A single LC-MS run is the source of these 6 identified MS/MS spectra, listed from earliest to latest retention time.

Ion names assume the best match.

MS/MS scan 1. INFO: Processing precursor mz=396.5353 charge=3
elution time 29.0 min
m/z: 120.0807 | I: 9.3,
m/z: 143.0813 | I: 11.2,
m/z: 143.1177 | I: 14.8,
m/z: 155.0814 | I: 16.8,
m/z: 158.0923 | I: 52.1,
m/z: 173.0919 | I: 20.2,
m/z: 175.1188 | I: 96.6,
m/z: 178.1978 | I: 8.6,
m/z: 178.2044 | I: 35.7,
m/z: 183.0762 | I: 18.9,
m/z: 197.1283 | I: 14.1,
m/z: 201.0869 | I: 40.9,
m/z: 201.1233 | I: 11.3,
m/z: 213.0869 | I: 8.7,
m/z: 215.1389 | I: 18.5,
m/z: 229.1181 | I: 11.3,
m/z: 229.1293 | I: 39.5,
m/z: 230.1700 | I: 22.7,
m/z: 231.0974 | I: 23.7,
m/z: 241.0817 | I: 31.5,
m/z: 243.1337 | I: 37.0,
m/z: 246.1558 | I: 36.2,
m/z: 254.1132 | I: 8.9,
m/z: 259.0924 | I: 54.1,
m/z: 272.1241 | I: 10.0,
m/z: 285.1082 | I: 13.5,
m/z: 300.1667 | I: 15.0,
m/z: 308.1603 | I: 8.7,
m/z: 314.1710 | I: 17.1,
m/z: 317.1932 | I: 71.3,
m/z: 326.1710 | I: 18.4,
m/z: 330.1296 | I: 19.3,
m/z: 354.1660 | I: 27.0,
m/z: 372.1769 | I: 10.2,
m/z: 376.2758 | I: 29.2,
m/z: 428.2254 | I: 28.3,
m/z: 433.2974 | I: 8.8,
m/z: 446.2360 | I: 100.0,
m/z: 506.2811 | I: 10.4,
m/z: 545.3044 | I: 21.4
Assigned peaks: y1 +R (175.12), y2 +A (246.16), y3 +A (317.19), y4 +E (446.24), y5 +V (545.30), b2 +EE (259.09), b3 +I (372.18), y1-NH3 (158.09), y2-NH3 (229.13), y3-NH3 (300.17), y4-H2O (428.23), b2-H2O (241.08), b3-H2O (354.17), a2 (231.10), internal-AA (143.08), internal-EA-CO (173.09), internal-EA-H2O (183.08), internal-EA (201.09), internal-VE-CO (201.12), internal-EI-CO (215.14), internal-VE (229.12), internal-EI (243.13), internal-EAA-H2O (254.11), internal-EAA (272.12), internal-IEA (314.17)
Best match: EEIEAAVEAAR
ID confidence: 99%
Mods: none
Error: +0.9 ppm
Explained intensity: 77%
Bonds covered: 7 of 10
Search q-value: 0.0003
Measured neutral mass: 1186.584 Da
Residues the ladder does not order: E4-A6

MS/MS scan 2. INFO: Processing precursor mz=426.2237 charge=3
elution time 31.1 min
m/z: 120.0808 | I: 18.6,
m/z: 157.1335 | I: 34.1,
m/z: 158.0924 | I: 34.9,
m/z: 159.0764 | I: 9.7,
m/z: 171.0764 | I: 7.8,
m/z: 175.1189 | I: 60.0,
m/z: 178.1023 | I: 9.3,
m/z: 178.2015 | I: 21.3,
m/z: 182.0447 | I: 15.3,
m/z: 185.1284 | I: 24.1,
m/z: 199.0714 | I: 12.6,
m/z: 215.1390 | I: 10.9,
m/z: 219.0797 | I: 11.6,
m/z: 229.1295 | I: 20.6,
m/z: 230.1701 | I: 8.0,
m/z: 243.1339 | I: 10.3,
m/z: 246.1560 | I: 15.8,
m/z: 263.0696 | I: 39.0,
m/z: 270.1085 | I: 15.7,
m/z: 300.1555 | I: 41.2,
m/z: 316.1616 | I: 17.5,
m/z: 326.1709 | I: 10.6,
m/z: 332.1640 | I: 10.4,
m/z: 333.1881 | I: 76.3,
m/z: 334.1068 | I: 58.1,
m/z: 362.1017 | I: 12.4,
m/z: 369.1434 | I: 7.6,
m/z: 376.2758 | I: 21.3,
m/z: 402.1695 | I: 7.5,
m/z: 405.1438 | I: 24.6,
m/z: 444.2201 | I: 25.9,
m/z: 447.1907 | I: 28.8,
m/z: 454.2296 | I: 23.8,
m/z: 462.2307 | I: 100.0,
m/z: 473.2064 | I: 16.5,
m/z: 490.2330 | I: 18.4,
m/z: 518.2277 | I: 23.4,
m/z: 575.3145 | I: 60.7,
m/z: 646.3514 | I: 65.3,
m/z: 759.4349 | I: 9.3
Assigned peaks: y1 +R (175.12), y2 +A (246.16), y3 +S (333.19), y4 +E (462.23), y5 +L (575.31), y6 +A (646.35), y7 +L (759.43), b2 +LA (185.13), b3 +D (300.16), b4 +M[Oxidation] (447.19), b5 +A (518.23), y1-NH3 (158.09), y2-NH3 (229.13), y3-NH3 (316.16), y4-H2O (444.22), b5-CH4SO (454.23), a2 (157.13), a5 (490.23), internal-SA (159.08), internal-LE-CO (215.14), internal-M[Oxidation]A (219.08), internal-LE (243.13), internal-DM[Oxidation] (263.07), internal-M[Oxidation]AL (332.16), internal-ADM[Oxidation] (334.11), internal-ADM[Oxidation]A (405.14)
Best match: LADM[Oxidation]ALALESAR
ID confidence: 99%
Mods: oxidation on M4
Error: -0.0 ppm
Explained intensity: 82%
Bonds covered: 10 of 11
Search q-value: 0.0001
Measured neutral mass: 1275.649 Da
Residues the ladder does not order: L1-A2

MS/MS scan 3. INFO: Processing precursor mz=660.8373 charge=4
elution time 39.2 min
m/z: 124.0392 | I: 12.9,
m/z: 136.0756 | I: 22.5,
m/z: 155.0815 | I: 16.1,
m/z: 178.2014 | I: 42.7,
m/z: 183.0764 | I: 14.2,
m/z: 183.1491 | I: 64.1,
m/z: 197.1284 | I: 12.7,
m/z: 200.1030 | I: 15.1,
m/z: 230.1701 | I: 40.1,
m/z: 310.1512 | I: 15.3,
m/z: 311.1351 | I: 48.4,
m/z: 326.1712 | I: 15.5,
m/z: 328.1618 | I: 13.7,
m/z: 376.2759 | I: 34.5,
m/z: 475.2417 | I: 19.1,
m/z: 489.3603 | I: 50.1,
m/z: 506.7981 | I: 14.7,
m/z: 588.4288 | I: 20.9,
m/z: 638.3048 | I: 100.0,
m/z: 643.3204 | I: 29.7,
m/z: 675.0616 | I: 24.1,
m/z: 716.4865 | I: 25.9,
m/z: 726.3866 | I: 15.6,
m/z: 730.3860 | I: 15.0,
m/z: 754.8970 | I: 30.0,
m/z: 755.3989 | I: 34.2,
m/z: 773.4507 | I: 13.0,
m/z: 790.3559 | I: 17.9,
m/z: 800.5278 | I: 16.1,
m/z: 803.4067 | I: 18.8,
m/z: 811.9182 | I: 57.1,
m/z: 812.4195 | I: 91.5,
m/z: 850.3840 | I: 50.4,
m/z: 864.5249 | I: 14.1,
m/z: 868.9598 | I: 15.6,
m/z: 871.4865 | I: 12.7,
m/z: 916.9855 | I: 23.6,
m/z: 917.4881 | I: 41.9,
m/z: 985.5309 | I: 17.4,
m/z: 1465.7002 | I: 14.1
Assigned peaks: y4 (638.30), y6 +PD (850.38), y9++ +PFK[TMT6plex] (726.39), y10++ +G (754.90), y11++ +N (811.92), y13++ +PI (916.99), b2 +QA (200.10), b3 +Q (328.16), y11-NH3++ (803.41), b2-NH3 (183.08), b3-H2O (310.15), b3-NH3 (311.14), b6-H2O (643.32), b7-H2O (790.36), internal-GP (155.08), imm Y (136.08), tag ion (230.17), y10++ iso1 (755.40), y11++ iso1 (812.42), y13++ iso1 (917.49)
Best match: QAQYLGM[Oxidation]PINGPFK[TMT6plex]PDHYRY
ID confidence: 90%
Mods: oxidation on M7 and a TMT 6/10/11-plex tag on K14
Error: +1.6 ppm
Explained intensity: 60%
Bonds covered: 8 of 19
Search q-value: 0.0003
Measured neutral mass: 2639.320 Da
Residues the ladder does not order: Q1-A2, Y4-M7, P8-I9, P12-K14, P15-D16, H17-Y20

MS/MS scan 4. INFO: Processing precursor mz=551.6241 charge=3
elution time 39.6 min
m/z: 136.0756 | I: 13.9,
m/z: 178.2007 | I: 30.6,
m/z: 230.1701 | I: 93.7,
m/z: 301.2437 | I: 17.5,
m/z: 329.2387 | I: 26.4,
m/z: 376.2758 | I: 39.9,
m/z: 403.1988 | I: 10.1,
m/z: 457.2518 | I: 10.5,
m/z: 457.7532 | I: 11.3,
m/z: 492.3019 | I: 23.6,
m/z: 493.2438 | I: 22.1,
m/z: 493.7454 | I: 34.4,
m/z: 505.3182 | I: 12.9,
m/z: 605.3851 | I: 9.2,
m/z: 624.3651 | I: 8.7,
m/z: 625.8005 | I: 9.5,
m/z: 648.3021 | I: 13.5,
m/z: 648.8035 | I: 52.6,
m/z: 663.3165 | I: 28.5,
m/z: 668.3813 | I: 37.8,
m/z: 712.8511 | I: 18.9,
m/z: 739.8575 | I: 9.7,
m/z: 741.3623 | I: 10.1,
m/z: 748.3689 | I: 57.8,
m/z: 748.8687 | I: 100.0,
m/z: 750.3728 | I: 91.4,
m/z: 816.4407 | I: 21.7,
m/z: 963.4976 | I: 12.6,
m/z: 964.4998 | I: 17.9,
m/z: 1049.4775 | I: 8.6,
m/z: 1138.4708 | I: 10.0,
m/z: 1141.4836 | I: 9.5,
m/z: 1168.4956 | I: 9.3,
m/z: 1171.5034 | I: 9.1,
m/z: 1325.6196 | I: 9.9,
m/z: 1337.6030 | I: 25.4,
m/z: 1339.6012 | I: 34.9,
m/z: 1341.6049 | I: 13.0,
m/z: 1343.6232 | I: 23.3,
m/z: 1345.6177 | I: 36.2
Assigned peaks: y1 +K[TMT6plex] (376.28), y2 +E (505.32), y3 +Y (668.38), y4++ +D[Cation:Na] (403.20), b1 +[TMT6plex]-V (329.24), b2 +Y (492.30), b3 +I (605.39), a1 (301.24), imm Y (136.08), tag ion (230.17)
Best match: [TMT6plex]-VYIGGEDYEK[TMT6plex] and a sodium ion in place of a proton (+21.982 Da), position not fixed by the fragments
ID confidence: 90%
Measured neutral mass: 1651.850 Da

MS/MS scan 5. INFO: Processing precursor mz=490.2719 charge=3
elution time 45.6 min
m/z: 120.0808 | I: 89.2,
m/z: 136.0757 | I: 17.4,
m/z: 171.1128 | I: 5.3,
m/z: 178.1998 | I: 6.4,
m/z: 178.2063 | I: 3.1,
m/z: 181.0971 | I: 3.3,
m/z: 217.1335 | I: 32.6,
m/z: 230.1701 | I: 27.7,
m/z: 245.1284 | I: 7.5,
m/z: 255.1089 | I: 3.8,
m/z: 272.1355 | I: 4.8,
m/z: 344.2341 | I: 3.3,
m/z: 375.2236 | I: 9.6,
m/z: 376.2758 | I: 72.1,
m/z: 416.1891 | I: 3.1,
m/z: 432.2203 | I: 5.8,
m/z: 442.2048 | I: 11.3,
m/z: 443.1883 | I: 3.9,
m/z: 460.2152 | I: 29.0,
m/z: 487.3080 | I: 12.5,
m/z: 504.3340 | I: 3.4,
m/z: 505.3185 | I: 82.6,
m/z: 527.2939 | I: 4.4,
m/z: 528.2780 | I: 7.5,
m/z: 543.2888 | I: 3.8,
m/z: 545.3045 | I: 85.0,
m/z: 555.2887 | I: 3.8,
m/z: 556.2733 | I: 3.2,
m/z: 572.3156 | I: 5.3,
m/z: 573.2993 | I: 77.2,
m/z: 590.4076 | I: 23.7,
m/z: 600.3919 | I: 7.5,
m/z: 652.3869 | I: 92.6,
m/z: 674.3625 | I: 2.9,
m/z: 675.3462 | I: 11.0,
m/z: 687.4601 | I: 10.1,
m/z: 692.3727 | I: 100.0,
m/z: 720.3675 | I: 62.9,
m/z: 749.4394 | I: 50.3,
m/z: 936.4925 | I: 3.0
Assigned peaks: y1 +K[TMT6plex] (376.28), y2 +E (505.32), y3 +F (652.39), y4 +P (749.44), y4++ (375.22), b2 +RD (272.14), b4 +TS (460.22), b5 +L (573.30), b6 +F (720.37), y2-H2O (487.31), b2-NH3 (255.11), b4-H2O (442.20), b4-NH3 (443.19), b5-H2O (555.29), b5-NH3 (556.27), a4 (432.22), a5 (545.30), a6 (692.37), internal-FP-CO (217.13), internal-FP (245.13), imm F (120.08), tag ion (230.17)
Best match: RDTSLFPFEK[TMT6plex]
ID confidence: 99%
Mods: a TMT 6/10/11-plex tag on K10
Error: +1.0 ppm
Explained intensity: 87%
Bonds covered: 7 of 9
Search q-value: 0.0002
Measured neutral mass: 1467.794 Da
Residues the ladder does not order: R1-D2, T3-S4

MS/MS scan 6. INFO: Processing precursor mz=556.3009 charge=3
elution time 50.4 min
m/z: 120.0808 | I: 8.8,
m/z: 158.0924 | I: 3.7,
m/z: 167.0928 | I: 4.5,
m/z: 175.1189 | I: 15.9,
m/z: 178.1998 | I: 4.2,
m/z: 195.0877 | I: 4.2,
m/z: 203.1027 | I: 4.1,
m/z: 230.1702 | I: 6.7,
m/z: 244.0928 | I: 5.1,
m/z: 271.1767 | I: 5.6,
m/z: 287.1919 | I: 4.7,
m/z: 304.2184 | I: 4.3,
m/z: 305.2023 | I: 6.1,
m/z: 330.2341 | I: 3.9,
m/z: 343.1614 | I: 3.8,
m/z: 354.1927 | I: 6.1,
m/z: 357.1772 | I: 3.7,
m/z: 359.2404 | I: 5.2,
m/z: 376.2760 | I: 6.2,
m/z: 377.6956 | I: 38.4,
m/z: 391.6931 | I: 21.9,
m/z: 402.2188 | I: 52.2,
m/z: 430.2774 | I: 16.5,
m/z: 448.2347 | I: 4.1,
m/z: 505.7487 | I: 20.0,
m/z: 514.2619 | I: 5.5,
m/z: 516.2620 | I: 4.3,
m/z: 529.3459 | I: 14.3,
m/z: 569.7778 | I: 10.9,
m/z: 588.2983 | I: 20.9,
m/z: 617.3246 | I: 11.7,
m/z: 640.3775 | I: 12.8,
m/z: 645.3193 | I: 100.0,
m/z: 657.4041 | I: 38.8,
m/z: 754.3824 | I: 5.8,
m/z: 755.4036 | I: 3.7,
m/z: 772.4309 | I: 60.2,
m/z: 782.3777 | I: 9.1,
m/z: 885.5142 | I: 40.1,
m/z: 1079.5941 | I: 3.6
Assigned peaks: y1 +R (175.12), y3 +AL (359.24), y4 +A (430.28), y5 +V (529.35), y6 +Q (657.40), y7 +D (772.43), y8 +L (885.51), y10 +GH (1079.59), b1 +[TMT6plex]-G (287.19), b2 +N[Deamidated] (402.22), b3 +W (588.30), b4 +G (645.32), b5 +H (782.38), b5++ (391.69), b6++ +L (448.23), b7++ +D (505.75), b8++ +Q (569.78), y1-NH3 (158.09), y2-NH3 (271.18), y6-NH3 (640.38), y7-NH3 (755.40), a4 (617.32), a5 (754.38), internal-GH-CO (167.09), internal-GH (195.09), internal-DQ (244.09), internal-DQV (343.16), internal-LDQ (357.18), tag ion (230.17)
Best match: [TMT6plex]-GN[Deamidated]WGHLDQVAALR
ID confidence: 99%
Mods: a TMT 6/10/11-plex tag on the N-terminus and deamidation on N2
Error: +1.1 ppm
Explained intensity: 85%
Bonds covered: 11 of 12
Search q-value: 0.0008
Measured neutral mass: 1665.881 Da
Residues the ladder does not order: A11-L12

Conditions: Sample species: Mus musculus. The sample: run type: fraction series; material: liver; genotype: Hlcs floxed; time: 24 h fasted; tmt mix: eGFP-injected control and iCre-injected Hlcs liver knockout; fraction: 2. Proteins were subjected to digestion with trypsin. Run on Orbitrap Fusion Lumos, fragmented with HCD.